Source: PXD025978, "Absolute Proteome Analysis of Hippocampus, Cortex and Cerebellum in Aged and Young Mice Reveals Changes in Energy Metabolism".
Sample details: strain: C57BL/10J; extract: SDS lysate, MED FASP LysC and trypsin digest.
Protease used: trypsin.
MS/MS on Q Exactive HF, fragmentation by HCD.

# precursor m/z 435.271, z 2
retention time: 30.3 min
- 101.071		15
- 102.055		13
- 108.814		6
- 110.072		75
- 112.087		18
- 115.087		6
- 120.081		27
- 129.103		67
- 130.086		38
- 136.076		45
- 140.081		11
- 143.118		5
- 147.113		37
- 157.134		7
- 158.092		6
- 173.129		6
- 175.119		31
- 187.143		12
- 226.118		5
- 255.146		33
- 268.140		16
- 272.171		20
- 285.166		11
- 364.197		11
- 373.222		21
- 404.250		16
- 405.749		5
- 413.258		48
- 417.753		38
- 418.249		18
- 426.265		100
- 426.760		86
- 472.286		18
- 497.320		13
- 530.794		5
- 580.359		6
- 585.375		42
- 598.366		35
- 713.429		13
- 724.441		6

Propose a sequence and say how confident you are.
  QRLVTPR (prob. 99%)

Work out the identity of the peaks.
175.12 y(1)+ +R
272.17 y(2)+ +P
373.22 y(3)+ +T
472.29 y(4)+ +V
585.38 y(5)+ +L
285.17 b(2)+ +QR
497.32 b(4)+ +LV
598.37 b(5)+ +T
158.09 y(1)-NH3+
255.15 y(2)-NH3+
724.44 y(6)-NH3+
268.14 b(2)-NH3+
580.36 b(5)-H2O+
101.07 a(1)+
426.27 parent-H2O++
426.76 parent-NH3++
112.09 R-NH3 immonium